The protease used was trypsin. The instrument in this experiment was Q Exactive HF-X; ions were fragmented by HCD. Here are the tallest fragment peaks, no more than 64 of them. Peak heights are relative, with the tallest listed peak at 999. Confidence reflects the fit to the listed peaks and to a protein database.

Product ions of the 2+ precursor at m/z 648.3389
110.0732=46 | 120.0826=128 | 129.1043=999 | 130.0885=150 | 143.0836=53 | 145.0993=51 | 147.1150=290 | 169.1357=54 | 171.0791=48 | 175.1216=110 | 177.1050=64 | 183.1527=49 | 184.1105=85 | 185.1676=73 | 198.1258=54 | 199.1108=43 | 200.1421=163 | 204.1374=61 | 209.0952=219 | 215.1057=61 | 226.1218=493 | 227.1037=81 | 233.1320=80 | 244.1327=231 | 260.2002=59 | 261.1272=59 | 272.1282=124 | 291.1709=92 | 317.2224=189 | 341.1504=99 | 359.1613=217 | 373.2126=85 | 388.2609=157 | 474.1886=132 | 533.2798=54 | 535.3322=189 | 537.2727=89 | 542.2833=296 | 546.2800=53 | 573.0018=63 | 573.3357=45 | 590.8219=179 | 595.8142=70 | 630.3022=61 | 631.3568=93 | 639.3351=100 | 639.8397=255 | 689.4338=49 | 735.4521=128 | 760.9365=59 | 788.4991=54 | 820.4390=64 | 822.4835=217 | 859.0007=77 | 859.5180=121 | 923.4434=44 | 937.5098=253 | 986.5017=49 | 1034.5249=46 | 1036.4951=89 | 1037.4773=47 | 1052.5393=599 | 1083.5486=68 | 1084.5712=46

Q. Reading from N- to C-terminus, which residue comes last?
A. K = lysine.

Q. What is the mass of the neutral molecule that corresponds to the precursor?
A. By the relation M = (m/z − 1.00728) × 2, M is 1294.663 Da.

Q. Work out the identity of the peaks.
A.
- y1, 147.12
- y2, 260.20
- y3, 317.22
- y4, 388.26
- y5, 535.33
- y7, 735.45
- y8, 822.48
- y9, 937.51
- y10, 1052.54
- y11++, 590.82
- b2, 244.13
- b3, 359.16
- b4, 474.19
- y1-H2O, 129.10
- y1-NH3, 130.09
- y10-H2O, 1034.52
- b2-H2O, 226.12
- b2-NH3, 227.10
- b3-H2O, 341.15
- precursor-H2O++, 639.34
- imm(F), 120.08

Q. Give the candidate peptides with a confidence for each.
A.
1. DKDDSSIFAGIK, 0.99

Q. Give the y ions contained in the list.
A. y1, y2, y3, y4, y5, y7, y8, y9, y10 and y11.

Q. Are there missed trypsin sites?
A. Yes, 1; the enzyme did not cut after K2.

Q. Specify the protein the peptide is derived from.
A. DNA polymerase III PolC-type (polC, A0A1D2JQL0, Brochothrix thermosphacta), residues 282 to 293.